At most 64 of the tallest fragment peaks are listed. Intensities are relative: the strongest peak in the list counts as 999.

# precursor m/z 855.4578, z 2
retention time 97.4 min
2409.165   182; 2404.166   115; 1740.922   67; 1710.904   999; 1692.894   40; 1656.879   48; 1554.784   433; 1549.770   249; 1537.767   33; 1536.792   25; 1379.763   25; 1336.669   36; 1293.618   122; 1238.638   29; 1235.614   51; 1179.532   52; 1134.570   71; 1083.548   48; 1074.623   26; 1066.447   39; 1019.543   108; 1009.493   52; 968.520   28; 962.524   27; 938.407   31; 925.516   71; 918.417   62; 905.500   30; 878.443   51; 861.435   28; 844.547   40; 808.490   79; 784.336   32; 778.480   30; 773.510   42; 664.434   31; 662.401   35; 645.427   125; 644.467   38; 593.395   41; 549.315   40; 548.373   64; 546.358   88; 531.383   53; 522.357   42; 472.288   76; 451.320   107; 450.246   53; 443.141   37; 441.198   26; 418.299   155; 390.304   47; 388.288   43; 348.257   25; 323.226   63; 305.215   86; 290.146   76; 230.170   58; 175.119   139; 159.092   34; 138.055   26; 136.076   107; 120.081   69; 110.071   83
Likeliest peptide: [TMTpro]-ILLEALTC[Carbamidomethyl]SDDR
Posterior probability: 90%
Other candidates: -
Elemental formula: C66[13C]7H125N17[15N]2O25S
Calculated mass: 1708.8990 Da
Matched intensity: 15%
Cleavages seen: 7 of 11
Stretches of unproven order: L6-D10
Peaks accounted for: 175.119 = y1, 290.146 = y2, 305.215 = intact tag, 390.304 = a1, 418.299 = b1, 531.383 = b2, 644.467 = b3, 773.510 = b4, 844.547 = b5, 1066.447 = y9, 1179.532 = y10

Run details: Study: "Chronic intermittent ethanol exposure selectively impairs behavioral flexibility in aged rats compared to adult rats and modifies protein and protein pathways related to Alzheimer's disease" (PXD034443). Taxon: Rattus norvegicus. Experimental condition: material: hippocampus; time: young adult (8 weeks old at start); tmt mix: ethanol gavage and water gavage rats; fraction: 9. Digestion: trypsin. Acquired on Q Exactive HF.